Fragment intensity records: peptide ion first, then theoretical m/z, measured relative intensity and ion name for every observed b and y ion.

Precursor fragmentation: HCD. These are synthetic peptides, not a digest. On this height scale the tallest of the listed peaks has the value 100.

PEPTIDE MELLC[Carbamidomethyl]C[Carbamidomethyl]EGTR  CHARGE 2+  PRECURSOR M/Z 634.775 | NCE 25
[175.119, 4%][y1] [261.090, 79%][b2] [276.167, 3%][y2] [333.188, 10%][y3] [374.174, 59%][b3] [391.650, 8%][y6++] [448.192, 7%][y7++] [462.231, 6%][y4]
[487.258, 11%][b4] [504.734, 29%][y8++] [569.255, 5%][y9++] [622.261, 30%][y5] [647.289, 3%][b5] [782.292, 100%][y6] [895.376, 61%][y7] [936.362, 2%][b7]
[1008.460, 58%][y8] [1137.503, 11%][y9]

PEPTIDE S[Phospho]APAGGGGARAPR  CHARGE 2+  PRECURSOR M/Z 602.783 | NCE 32
[175.119, 6%][y1] [272.172, 8%][y2] [342.699, 3%][y7++] [343.209, 6%][y3] [399.720, 8%][y9++] [483.765, 100%][y11++] [519.284, 83%][y12++] [741.411, 3%][y8]
[798.433, 10%][y9] [869.470, 9%][y10]

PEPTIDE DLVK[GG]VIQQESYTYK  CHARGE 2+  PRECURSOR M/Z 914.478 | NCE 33
[147.113, 14%][y1] [229.118, 73%][b2] [310.176, 27%][y2] [328.187, 21%][b3] [411.224, 29%][y3] [570.325, 19%][b4] [574.287, 19%][y4] [661.319, 36%][y5]
[669.393, 16%][b5] [750.888, 19%][y11++] [782.477, 6%][b6] [790.362, 28%][y6] [800.422, 6%][y12++] [910.536, 2%][b7] [918.420, 31%][y7] [1038.594, 1%][b8]
[1046.479, 48%][y8] [1159.563, 100%][y9] [1167.637, 1%][b9] [1258.631, 73%][y10] [1500.769, 24%][y11] [1599.838, 2%][y12]

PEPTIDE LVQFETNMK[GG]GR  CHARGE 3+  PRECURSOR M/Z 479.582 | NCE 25
[175.119, 34%][y1] [213.160, 100%][b2] [232.140, 79%][y2] [303.163, 13%][y4++] [341.218, 29%][b3] [360.185, 15%][y5++] [410.708, 26%][y6++] [474.278, 75%][y3]
[548.764, 60%][y8++] [605.319, 69%][y4] [612.793, 81%][y9++] [617.329, 12%][b5] [662.327, 49%][y10++] [719.362, 55%][y5] [820.409, 55%][y6] [949.452, 56%][y7]
[1096.520, 33%][y8]

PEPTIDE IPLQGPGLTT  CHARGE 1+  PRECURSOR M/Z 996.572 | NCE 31
[211.144, 39%][b2] [324.228, 13%][b3] [452.287, 54%][b4] [488.271, 100%][y5] [509.308, 37%][b5] [545.293, 88%][y6] [663.382, 55%][b7] [673.352, 34%][y7]
[776.466, 40%][b8] [786.436, 14%][y8] [877.514, 19%][b9] [883.488, 76%][y9]

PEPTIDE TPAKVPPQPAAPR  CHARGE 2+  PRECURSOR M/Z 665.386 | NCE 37
[175.119, 6%][y1] [199.108, 9%][b2] [270.145, 9%][b3] [398.240, 12%][b4] [417.235, 7%][y8++] [497.308, 16%][b5] [511.299, 5%][y5] [736.410, 7%][y7]
[833.463, 100%][y8] [932.531, 19%][y9] [1060.626, 2%][y10] [1131.663, 4%][y11]

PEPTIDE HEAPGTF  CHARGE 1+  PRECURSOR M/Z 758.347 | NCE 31
[166.086, 5%][y1] [267.109, 93%][b2] [267.134, 7%][y2] [324.155, 4%][y3] [338.146, 100%][b3] [421.208, 69%][y4] [492.245, 55%][y5] [593.268, 7%][b6]

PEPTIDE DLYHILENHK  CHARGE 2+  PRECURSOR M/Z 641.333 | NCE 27
[147.113, 18%][y1] [229.118, 25%][b2] [284.172, 15%][y2] [392.182, 5%][b3] [398.215, 22%][y3] [445.746, 93%][y7++] [527.277, 100%][y8++] [529.241, 66%][b4]
[568.280, 21%][b9++] [583.819, 32%][y9++] [640.341, 81%][y5] [642.325, 51%][b5] [753.425, 65%][y6] [755.409, 18%][b6] [884.451, 17%][b7] [890.484, 51%][y7]
[998.494, 20%][b8] [1053.548, 15%][y8] [1135.553, 11%][b9]

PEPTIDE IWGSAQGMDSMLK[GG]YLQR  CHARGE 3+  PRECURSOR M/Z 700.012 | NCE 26
[175.119, 5%][y1] [300.171, 27%][b2] [303.178, 6%][y2] [357.192, 3%][b3] [411.235, 2%][y5++] [416.262, 6%][y3] [444.224, 2%][b4] [467.777, 4%][y6++]
[515.261, 1%][b5] [533.297, 2%][y7++] [576.813, 2%][y8++] [579.325, 15%][y4] [634.327, 2%][y9++] [643.320, 2%][b6] [700.341, 41%][b7] [728.358, 7%][y11++]
[792.387, 5%][y12++] [821.463, 12%][y5] [827.906, 8%][y13++] [871.422, 8%][y14++] [899.932, 100%][y15++] [934.547, 8%][y6] [992.972, 26%][y16++] [1033.441, 2%][b10]
[1065.587, 2%][y7] [1152.619, 4%][y8] [1164.481, 2%][b11] [1267.646, 4%][y9] [1398.687, 1%][y10] [1455.708, 3%][y11]